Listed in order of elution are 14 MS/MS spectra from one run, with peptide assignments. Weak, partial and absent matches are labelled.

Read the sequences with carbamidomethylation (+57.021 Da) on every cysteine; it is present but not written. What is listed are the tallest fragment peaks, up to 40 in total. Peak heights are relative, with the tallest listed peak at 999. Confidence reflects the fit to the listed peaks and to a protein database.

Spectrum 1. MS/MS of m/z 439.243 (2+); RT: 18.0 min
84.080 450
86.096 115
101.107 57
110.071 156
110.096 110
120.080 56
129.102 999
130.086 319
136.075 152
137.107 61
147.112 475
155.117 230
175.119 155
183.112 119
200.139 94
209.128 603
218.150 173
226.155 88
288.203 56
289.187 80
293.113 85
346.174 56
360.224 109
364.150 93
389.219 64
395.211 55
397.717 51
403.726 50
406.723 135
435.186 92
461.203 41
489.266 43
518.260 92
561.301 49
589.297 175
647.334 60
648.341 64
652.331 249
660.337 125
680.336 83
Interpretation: (+26.02)-AKYEAAAK (confidence 90%)
Modified residues: an acetaldehyde adduct on the N-terminus | Calculated mass: 876.4705 Da | Intensity explained: 74% | Bond coverage: 6 of 7 | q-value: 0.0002
Matched peaks:
129.102	y1-H2O+
209.128	b2-NH3+
147.112	y1+
84.080	Imm-K-NH3
130.086	y1-NH3+
652.331	y6+
589.297	b5+
218.150	y2+
136.075	Imm-Y
660.337	b6+
360.224	y4+
200.139	y2-H2O+
364.150	YEA internal
518.260	b4+
435.186	YEAA internal
226.155	b2+
293.113	YE internal
289.187	y3+
389.219	b3+
101.107	Imm-K
561.301	a5+
489.266	y5+

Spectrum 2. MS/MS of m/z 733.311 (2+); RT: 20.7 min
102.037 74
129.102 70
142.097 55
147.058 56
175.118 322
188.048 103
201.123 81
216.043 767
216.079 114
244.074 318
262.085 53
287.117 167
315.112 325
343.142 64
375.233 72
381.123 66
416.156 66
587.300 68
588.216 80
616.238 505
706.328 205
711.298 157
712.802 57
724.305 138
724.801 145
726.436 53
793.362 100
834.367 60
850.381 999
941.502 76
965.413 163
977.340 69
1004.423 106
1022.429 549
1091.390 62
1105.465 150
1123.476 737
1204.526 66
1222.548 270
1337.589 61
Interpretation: no peptide assigned

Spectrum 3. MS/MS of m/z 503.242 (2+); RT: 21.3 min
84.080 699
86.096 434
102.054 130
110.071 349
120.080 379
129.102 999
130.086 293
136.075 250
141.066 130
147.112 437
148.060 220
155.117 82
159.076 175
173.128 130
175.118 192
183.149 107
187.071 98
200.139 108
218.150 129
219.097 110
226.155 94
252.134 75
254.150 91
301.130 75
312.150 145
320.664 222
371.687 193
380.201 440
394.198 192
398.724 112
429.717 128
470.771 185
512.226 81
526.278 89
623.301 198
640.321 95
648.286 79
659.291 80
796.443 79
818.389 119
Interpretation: KPYHNFAE (confidence 98%)
Modified residues: none | Calculated mass: 1004.4716 Da | Intensity explained: 40% | Bond coverage: 5 of 7 | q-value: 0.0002
Matched peaks:
84.080	Imm-K-NH3
120.080	Imm-F
110.071	Imm-H
136.075	Imm-Y
320.664	b5++
148.060	y1+
394.198	b6++
312.150	b5-NH3++
102.054	Imm-E
429.717	b7++
219.097	y2+
640.321	b5+
226.155	b2+
526.278	b4+
512.226	PYHN internal
659.291	PYHNF internal

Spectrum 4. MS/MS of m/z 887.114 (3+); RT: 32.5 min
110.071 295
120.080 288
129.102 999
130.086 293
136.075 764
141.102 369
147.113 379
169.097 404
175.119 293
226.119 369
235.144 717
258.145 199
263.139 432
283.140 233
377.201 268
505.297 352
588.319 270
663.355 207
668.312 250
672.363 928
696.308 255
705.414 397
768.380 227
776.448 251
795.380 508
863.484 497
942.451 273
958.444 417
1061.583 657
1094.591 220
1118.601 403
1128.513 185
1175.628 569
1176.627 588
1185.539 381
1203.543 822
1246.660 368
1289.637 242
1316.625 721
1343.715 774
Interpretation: IDAGW(+15.99)HVYSTGLPAGGPTSASIKTEK (confidence 60%); IDAGWH(+15.99)VYSTGLPAGGPTSASIKTEK (confidence 10%); something unlisted (confidence 30%)
Matched peaks (top candidate):
129.102	y1-H2O+
672.363	y14++
1203.543	b11+
1343.715	y14+
136.075	Imm-Y
1316.625	b12+
235.144	VY-CO internal
1061.583	y10+
1176.627	y12+ isotope
1175.628	y12+
795.380	b7+
863.484	y8+
263.139	VY internal
958.444	b8+
169.097	PA internal
1118.601	y11+
705.414	y6+
1185.539	b11-H2O+
147.113	y1+
141.102	PA-CO internal
226.119	PAG internal
1246.660	y13+
505.297	y4+
110.071	Imm-H
130.086	y1-NH3+
942.451	b19++
588.319	y12++
377.201	y3+
696.308	b6+
776.448	y7+
668.312	a6+
283.140	PAGG internal
663.355	y14-H2O++
258.145	y2-H2O+
1128.513	b10-H2O+

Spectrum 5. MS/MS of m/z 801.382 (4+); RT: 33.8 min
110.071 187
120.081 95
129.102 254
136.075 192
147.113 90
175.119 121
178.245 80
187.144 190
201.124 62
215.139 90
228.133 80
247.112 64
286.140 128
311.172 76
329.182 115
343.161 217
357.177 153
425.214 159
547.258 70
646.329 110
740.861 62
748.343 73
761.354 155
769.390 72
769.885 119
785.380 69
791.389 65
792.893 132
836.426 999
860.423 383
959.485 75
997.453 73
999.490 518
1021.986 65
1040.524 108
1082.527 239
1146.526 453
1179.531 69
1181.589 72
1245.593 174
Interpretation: TINYGHGCYIIVEHTEAM(+15.99)HVVDVNSGNR at M+1 (confidence 80%); TINYGHGCYIIVEH(+15.99)TEAMHVVDVNSGNR at M+1 (confidence 5%); something unlisted (confidence 15%)
Matched peaks (top candidate):
860.423	y8+
136.075	Imm-Y
187.144	a2+
110.071	Imm-H
761.354	y7+
175.119	y1+
329.182	b3+
646.329	y6+
215.139	b2+
311.172	b3-H2O+
959.485	y9+
748.343	b19+++
547.258	y5+
1179.531	b10+

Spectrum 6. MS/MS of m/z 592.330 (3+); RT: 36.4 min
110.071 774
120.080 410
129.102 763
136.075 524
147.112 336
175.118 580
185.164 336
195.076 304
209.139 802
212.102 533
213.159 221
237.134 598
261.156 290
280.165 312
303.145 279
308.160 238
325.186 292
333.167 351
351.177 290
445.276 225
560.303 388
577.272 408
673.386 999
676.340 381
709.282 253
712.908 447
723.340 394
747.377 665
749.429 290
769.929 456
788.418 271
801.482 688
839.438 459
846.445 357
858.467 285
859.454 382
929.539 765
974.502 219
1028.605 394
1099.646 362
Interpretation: HVNPEVAVQKLEE(+14.02)LR (confidence 45%); HVNPEVAVQKLE(+14.02)ELR (confidence 45%)
Matched peaks (top candidate):
673.386	y5+
209.139	a2+
110.071	Imm-H
929.539	y7+
801.482	y6+
747.377	b7+
237.134	b2+
175.118	y1+
212.102	NP internal
769.929	y13++
712.908	y12++
577.272	b5+
1028.605	y8+
560.303	y4+
676.340	b6+
1099.646	y9+
846.445	b8+
333.167	b3-H2O+
351.177	b3+
974.502	b9+

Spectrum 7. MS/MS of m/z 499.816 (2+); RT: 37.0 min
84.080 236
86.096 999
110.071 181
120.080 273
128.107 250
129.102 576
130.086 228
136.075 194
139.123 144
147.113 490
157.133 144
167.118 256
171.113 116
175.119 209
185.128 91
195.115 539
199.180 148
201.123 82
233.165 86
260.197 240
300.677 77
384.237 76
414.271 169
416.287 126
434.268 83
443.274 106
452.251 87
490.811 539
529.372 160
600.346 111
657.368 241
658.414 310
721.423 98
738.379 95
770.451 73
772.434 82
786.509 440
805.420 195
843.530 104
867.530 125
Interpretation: (+42.01)-IGKELGVLK (confidence 70%); IGK(+42.01)ELGVLK (confidence 10%); something unlisted (confidence 20%)
Matched peaks (top candidate):
86.096	Imm-L/I
129.102	y1-H2O+
490.811	precursor-H2O++
195.115	b2-H2O+
147.113	y1+
786.509	y7+
658.414	y6+
128.107	a1+
260.197	y2+
84.080	Imm-K-NH3
130.086	y1-NH3+
529.372	y5+
416.287	y4+
171.113	LG internal
843.530	y8+
721.423	b7-H2O+
185.128	a2+
452.251	b4-H2O+

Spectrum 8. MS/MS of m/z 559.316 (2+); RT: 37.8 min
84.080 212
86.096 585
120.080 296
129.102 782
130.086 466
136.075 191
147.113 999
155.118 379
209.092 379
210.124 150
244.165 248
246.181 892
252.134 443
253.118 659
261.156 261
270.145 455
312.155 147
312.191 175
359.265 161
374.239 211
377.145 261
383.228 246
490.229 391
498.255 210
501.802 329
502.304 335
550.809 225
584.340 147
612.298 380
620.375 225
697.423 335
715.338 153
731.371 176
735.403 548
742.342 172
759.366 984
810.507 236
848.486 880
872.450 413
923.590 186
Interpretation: (+26.02)-DKLDNFIVK (confidence 90%)
Modified residues: an acetaldehyde adduct on the N-terminus | Calculated mass: 1116.6179 Da | Intensity explained: 73% | Bond coverage: 7 of 8 | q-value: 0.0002
Matched peaks:
147.113	y1+
759.366	b6+
246.181	y2+
848.486	y7+
129.102	y1-H2O+
253.118	b2-NH3+
86.096	Imm-L/I
735.403	y6+
130.086	y1-NH3+
270.145	b2+
252.134	b2-H2O+
872.450	b7+
490.229	LDNF internal
612.298	b5+
120.080	Imm-F
377.145	DNF internal
383.228	b3+
620.375	y5+
84.080	Imm-K-NH3
498.255	b4+
731.371	a6+
742.342	b6-NH3+
359.265	y3+

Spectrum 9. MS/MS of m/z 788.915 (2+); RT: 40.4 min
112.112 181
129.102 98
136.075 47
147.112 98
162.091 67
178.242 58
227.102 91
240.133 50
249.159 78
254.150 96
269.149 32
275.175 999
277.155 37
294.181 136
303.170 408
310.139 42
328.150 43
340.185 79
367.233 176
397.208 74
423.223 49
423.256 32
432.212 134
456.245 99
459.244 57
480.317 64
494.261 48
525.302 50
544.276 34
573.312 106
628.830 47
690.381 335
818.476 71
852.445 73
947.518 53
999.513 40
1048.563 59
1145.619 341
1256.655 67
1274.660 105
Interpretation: (+26.02)-YLEPTEKPVAEFK (confidence 80%); something unlisted (confidence 20%)
Matched peaks:
275.175	a2+
303.170	b2+
1145.619	y10+
690.381	y6+
294.181	y2+
432.212	b3+
573.312	y10++
1274.660	y11+
456.245	PTEK internal
147.112	y1+
129.102	y1-H2O+
227.102	EP internal
340.185	LEP internal
397.208	PVAE internal
818.476	y7+
1256.655	y11-H2O+
162.091	a1+
1048.563	y9+
947.518	y8+
423.223	y3+
494.261	y4+
136.075	Imm-Y
628.830	y11-H2O++
328.150	EPT internal
310.139	EPT-H2O internal
277.155	y2-NH3+
544.276	PVAEF internal

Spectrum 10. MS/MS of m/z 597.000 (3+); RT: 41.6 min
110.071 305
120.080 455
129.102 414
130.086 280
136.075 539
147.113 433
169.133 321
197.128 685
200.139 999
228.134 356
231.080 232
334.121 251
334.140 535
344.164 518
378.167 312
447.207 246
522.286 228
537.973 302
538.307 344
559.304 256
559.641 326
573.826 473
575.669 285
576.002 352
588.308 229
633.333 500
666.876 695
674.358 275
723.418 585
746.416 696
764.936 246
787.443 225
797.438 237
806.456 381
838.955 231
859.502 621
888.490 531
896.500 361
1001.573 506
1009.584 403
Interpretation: NIALM(+15.99)NLLTIEQGKGR at M+2 (confidence 90%)
Modified residues: oxidation on M5 | Calculated mass: 1785.9771 Da | Intensity explained: 18% | Bond coverage: 5 of 15 | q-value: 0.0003
Matched peaks:
200.139	a2+
888.490	y8+
1001.573	y9+
228.134	b2+
674.358	y6+
787.443	y7+

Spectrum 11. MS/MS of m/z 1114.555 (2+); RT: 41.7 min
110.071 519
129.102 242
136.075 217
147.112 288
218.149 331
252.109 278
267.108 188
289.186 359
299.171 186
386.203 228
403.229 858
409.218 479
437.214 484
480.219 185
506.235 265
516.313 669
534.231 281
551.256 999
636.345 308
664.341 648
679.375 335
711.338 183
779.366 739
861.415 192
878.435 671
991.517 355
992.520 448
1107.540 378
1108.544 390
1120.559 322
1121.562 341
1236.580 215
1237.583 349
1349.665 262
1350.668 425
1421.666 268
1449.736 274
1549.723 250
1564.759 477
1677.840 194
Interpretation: unidentified

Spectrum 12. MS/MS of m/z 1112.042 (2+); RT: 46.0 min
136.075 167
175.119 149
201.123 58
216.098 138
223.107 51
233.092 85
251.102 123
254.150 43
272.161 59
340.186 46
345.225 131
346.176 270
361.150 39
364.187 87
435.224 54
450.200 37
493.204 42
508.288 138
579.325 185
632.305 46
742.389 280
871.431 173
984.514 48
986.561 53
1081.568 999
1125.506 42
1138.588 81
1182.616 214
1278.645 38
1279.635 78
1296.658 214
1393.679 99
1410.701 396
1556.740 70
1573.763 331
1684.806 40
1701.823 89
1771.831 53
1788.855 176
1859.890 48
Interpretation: YSLASQYNNTPIQ(+0.98)YAYGLR (confidence 99%)
Modified residues: deamidation on Q13 | Calculated mass: 2222.0644 Da | Intensity explained: 96% | Bond coverage: 16 of 18 | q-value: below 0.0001 | Source protein: Uncharacterized protein (CTI18_04000, A0A2G8IAM2)
Matched peaks:
1081.568	y9+
1410.701	y12+
1573.763	y13+
742.389	y6+
346.176	b3-H2O+
1296.658	y11+
1182.616	y10+
579.325	y5+
1788.855	y15+
871.431	y7+
136.075	Imm-Y
175.119	y1+
508.288	y4+
216.098	SQ internal
345.225	y3+
251.102	b2+
1393.679	y12-NH3+
1701.823	y14+
364.187	b3+
233.092	b2-H2O+
1279.635	y11-NH3+
1556.740	y13-NH3+
272.161	SLA internal
201.123	SL internal
435.224	b4+
1771.831	y15-NH3+
223.107	a2+
984.514	y8+
1859.890	y16+
632.305	b6-H2O+
340.186	PIQ(+0.98) internal
254.150	SLA-H2O internal
493.204	SQYN internal
1684.806	y14-NH3+
1278.645	y11-H2O+
450.200	ASQY internal

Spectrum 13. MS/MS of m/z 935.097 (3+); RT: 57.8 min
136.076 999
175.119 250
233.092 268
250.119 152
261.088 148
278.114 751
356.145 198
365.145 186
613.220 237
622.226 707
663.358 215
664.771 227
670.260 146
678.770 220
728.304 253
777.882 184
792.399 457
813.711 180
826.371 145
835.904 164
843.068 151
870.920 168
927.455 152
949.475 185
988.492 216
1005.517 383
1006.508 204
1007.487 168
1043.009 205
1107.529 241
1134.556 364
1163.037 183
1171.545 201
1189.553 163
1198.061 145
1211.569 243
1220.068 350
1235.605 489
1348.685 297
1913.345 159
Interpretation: YNSPEEADLADLVLTENVENFNLR, carrying a potassium ion in place of a proton (+37.956 Da) at an undetermined site (confidence 40%); something unlisted (confidence 60%)
Matched peaks:
136.076	Imm-Y
278.114	b2+
1235.605	y10+
792.399	y6+
1005.517	y8+
1134.556	y9+
1220.068	y21++
1348.685	y11+
175.119	y1+
1211.569	y21-NH3++
988.492	y8-NH3+
663.358	y5+
1171.545	y20++
356.145	PEE internal
365.145	b3+
949.475	y16++
1163.037	y20-NH3++
250.119	a2+
261.088	b2-NH3+

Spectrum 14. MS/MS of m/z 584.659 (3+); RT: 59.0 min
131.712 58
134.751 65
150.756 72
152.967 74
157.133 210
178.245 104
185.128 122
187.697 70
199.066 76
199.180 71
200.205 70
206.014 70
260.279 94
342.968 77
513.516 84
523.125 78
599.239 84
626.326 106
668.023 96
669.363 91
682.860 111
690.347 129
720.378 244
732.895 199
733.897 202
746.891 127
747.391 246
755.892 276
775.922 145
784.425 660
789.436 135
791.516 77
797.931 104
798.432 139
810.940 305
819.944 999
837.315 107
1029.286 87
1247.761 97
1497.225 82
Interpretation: unassigned

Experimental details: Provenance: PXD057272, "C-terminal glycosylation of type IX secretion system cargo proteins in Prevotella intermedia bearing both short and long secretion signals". Material from Prevotella intermedia ATCC 25611 = DSM 20706 was analysed. Peptides were generated by digestion with trypsin. Acquisition instrument: Orbitrap Fusion Lumos.